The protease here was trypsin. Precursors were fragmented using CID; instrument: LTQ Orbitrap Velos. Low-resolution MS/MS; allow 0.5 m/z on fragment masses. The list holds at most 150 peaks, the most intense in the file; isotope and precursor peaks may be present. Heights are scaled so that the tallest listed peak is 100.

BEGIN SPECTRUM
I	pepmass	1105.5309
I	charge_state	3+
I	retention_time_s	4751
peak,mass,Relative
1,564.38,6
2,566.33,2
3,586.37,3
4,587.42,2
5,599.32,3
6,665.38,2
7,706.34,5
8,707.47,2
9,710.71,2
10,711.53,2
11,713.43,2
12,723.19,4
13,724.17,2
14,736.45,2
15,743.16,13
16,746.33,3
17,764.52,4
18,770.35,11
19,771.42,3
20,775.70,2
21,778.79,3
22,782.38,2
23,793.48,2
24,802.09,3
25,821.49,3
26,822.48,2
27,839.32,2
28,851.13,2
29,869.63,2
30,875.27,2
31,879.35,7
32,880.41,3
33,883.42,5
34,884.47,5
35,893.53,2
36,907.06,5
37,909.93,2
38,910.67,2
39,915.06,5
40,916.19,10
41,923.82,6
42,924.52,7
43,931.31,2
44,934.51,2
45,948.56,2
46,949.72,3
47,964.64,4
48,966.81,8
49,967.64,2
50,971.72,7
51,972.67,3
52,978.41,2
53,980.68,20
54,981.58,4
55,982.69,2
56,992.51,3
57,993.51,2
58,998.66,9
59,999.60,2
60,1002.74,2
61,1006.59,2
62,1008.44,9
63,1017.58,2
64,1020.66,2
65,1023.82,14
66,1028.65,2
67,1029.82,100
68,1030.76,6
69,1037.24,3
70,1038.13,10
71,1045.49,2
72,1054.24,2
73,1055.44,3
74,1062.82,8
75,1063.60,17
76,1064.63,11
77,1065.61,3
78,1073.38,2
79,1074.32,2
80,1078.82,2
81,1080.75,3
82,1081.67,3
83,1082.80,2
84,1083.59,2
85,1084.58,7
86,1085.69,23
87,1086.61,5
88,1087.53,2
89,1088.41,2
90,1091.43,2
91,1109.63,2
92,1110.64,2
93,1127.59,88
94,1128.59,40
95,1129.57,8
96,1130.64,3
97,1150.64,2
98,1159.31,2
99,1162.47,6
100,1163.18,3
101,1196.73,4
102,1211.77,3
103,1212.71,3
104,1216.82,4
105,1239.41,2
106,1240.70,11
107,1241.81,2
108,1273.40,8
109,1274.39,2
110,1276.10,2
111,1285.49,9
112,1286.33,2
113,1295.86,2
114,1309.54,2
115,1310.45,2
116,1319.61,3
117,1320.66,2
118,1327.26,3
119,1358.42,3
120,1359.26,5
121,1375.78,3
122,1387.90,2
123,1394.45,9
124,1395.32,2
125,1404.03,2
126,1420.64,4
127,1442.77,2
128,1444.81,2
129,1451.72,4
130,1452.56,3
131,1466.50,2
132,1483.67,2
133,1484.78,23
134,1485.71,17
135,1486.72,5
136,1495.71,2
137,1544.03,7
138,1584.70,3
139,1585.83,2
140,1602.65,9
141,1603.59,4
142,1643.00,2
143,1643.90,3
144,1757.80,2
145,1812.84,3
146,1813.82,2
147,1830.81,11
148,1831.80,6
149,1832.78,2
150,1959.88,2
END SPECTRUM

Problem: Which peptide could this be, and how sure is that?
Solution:
* LDPSDAM(+15.99)FVDVIHTDSAPFIPFLGFGM(+15.99)SQK: 99%

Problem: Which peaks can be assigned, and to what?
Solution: 713.43 y6, 770.35 y7, 883.42 y8, 1127.59 y10, 1240.70 y11, 1484.78 y13, 743.16 y13^2, 998.66 y18^2, 1211.77 y22^2, 1285.49 y23^2, 1394.45 y25^2, 1451.72 y26^2, 1029.82 y28^3, 599.32 b6, 746.33 b7, 893.53 b8, 992.51 b9, 1319.61 b12, 1830.81 b17, 916.19 b17^2, 1038.13 b19^2, 1812.84 b17-18, 1085.69 b20-18^2, 1023.82 y28-18^3 or y28-17^3, 771.42 y7 13C, 993.51 b9 13C, 1128.59 y10 13C, 1241.81 y11 13C, 1320.66 b12 13C, 1485.71 y13 13C, 1813.82 b17-18 13C, 1831.80 b17 13C

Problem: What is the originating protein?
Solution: Pancreatic lipase-related protein 2 (PNLIPRP2, D7EZN2), residues 210 to 239.

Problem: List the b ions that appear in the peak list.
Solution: b6, b7, b8, b9, b12, b17 and b19.

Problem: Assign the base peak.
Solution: That peak, m/z 1029.82, is y28^3: the last 28 residues (PSDAMFVDVIHTDSAPFIPFLGFGMSQK), charge 3+.